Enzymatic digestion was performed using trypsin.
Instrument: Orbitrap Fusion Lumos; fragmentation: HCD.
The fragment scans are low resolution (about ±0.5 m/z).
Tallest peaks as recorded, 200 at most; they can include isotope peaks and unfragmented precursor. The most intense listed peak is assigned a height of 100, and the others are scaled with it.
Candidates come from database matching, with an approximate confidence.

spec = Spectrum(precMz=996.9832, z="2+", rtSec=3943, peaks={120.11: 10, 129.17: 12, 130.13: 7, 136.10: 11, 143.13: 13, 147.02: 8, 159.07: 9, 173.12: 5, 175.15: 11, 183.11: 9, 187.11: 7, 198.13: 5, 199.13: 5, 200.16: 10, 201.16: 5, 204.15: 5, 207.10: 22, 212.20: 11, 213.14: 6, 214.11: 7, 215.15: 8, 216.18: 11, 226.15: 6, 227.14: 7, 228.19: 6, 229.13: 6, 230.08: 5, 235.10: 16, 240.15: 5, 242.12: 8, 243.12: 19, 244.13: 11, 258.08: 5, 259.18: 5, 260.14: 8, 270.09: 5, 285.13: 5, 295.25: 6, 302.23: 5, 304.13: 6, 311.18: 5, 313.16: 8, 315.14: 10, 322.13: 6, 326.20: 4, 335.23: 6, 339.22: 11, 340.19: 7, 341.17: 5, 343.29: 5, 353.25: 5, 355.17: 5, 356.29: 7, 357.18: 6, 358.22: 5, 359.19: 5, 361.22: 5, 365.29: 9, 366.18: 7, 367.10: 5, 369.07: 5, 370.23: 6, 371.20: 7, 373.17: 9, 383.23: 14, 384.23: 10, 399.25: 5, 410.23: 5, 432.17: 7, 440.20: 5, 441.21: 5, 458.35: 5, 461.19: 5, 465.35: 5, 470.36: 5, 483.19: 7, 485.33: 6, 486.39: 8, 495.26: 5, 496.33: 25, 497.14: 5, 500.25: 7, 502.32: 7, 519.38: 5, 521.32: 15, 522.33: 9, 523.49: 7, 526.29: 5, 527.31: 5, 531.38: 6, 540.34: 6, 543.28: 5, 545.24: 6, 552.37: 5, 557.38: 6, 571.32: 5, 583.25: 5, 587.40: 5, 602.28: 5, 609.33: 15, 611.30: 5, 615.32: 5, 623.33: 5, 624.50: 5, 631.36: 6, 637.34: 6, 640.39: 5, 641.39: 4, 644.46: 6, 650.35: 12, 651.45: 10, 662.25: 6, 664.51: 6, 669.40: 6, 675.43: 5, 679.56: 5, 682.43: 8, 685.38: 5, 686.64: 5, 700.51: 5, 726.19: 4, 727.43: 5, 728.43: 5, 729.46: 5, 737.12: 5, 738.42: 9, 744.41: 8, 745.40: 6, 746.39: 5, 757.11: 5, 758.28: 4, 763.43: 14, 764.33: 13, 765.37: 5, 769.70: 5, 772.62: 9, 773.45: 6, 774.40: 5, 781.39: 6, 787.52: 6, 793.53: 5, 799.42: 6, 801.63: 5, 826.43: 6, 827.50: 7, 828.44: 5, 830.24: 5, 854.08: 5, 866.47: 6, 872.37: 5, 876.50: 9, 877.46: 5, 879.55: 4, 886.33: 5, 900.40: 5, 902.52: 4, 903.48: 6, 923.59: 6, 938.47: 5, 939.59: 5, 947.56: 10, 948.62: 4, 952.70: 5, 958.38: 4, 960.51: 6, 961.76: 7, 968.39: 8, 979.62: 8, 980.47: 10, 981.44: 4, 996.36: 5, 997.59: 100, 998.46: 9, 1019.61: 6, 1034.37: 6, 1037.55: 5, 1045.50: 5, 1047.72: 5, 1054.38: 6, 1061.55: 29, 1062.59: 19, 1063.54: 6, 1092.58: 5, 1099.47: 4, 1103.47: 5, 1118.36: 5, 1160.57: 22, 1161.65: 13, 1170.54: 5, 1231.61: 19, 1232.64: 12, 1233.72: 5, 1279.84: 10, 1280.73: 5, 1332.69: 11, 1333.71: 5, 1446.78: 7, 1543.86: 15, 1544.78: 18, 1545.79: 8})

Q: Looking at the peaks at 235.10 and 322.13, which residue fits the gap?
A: Peak-to-peak difference 87.03; matches serine (S), residue mass 87.03.

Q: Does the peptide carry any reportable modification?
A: Yes, the peptide bears carbamidomethylation on C16.

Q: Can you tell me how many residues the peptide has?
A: 17 residues long.

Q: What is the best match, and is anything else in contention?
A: SFSQPNTAVNALLEWC[Carbamidomethyl]R
Conf.: confident

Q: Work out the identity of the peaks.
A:
- 120.11: Imm-F
- 159.07: Imm-W
- 175.15: y1+
- 207.10: a2+
- 235.10: b2+
- 304.13: b3-H2O+
- 322.13: b3+
- 335.23: y2+
- 432.17: b4-H2O+
- 521.32: y3+
- 650.35: y4+
- 744.41: b7-H2O+
- 763.43: y5+
- 772.62: y13++
- 876.50: y6+
- 877.46: y6+ M+1
- 947.56: y7+
- 948.62: y7+ M+1
- 1061.55: y8+
- 1062.59: y8+ M+1
- 1160.57: y9+
- 1161.65: y9+ M+1
- 1231.61: y10+
- 1232.64: y10+ M+1
- 1332.69: y11+
- 1333.71: y11+ M+1
- 1446.78: y12+
- 1543.86: y13+
- 1544.78: y13+ M+1

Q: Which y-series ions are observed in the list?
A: y1, y2, y3, y4, y5, y6, y7, y8, y9, y10, y11, y12 and y13.

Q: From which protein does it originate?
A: Calponin-homology (CH) domain-containing protein (A0A913WXM3), residues 744 to 760 (not unique: other genes encoding it, 2).

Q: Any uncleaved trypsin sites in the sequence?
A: No.

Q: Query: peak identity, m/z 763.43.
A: That peak, m/z 763.43, is y5+: the last 5 residues (LEWCR), charge 1+.